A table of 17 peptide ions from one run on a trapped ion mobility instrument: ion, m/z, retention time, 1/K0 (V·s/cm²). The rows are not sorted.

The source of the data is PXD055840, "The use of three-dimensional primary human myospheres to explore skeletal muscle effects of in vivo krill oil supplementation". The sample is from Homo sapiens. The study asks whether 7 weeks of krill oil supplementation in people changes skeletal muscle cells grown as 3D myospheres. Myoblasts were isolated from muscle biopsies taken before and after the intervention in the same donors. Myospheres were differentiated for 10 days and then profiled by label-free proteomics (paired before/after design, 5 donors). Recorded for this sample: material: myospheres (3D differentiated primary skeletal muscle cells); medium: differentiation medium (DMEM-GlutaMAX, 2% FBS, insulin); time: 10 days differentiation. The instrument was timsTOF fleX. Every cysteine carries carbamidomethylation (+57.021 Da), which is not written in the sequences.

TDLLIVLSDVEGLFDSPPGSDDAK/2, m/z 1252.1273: 42.1 min, 1/K0 1.272
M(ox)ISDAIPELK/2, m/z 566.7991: 25.6 min, 1/K0 0.855
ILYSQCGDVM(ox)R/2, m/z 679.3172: 15.1 min, 1/K0 0.923
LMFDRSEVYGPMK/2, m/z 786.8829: 25.4 min, 1/K0 1.014
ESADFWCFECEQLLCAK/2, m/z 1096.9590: 38.2 min, 1/K0 1.174
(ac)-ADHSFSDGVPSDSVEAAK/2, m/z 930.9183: 21.1 min, 1/K0 1.074
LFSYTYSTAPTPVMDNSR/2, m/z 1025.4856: 29.7 min, 1/K0 1.128
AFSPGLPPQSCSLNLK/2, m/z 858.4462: 29.2 min, 1/K0 1.052
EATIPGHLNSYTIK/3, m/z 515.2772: 21.3 min, 1/K0 0.856
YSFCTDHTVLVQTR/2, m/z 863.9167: 22.5 min, 1/K0 1.049
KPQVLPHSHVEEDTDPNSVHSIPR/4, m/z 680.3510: 13.4 min, 1/K0 0.908
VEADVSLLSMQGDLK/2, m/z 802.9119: 32.9 min, 1/K0 1.028
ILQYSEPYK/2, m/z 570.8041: 19.0 min, 1/K0 0.860
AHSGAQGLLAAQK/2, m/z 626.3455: 11.3 min, 1/K0 0.909
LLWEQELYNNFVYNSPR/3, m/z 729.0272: 41.4 min, 1/K0 0.924
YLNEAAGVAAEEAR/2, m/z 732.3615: 19.5 min, 1/K0 0.959
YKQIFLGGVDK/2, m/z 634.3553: 21.0 min, 1/K0 0.915